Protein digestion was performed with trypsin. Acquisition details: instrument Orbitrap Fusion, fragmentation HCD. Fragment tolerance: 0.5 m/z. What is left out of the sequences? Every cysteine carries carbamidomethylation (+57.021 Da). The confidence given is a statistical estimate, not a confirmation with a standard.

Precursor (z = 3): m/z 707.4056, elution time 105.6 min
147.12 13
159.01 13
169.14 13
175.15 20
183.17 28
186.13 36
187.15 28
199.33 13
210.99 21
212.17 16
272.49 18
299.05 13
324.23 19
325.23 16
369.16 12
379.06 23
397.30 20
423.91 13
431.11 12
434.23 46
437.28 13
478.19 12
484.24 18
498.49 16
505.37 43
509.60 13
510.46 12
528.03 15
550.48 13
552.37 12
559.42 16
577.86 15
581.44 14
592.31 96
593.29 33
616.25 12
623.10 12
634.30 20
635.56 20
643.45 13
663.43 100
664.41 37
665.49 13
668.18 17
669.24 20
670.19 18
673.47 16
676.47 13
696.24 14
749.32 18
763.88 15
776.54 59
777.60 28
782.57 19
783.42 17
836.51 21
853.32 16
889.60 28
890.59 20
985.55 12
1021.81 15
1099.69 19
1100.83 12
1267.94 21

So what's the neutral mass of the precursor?
From (m/z − 1.00728) × 3 we get 2119.195 Da.

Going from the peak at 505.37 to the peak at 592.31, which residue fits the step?
Gap of 86.94 observed, consistent with residue mass 87.03 for serine (S).

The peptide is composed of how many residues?
The peptide has 21 residues.

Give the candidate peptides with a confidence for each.
NASPLWLAPAPLLLASASATR
Reliability: strong

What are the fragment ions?
- 175.15: y1
- 434.23: y4
- 505.37: y5
- 592.31: y6
- 663.43: y7
- 776.54: y8
- 889.60: y9
- 1099.69: y11
- 550.48: y11^2
- 1267.94: y13
- 634.30: y13^2
- 186.13: b2
- 782.57: b7
- 169.14: b2-NH3
- 836.51: b8-NH3
- 159.01: imm W
- 593.29: y6 13C
- 664.41: y7 13C
- 777.60: y8 13C
- 890.59: y9 13C
- 1100.83: y11 13C

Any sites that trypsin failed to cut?
None were missed.

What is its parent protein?
Nucleoside triphosphate pyrophosphatase (maf, A0AAX3WJJ6), residues 2 to 22 (not unique: other genes encoding it, 1).

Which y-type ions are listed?
y1, y4, y5, y6, y7, y8, y9, y11 and y13.

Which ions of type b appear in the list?
b2 and b7.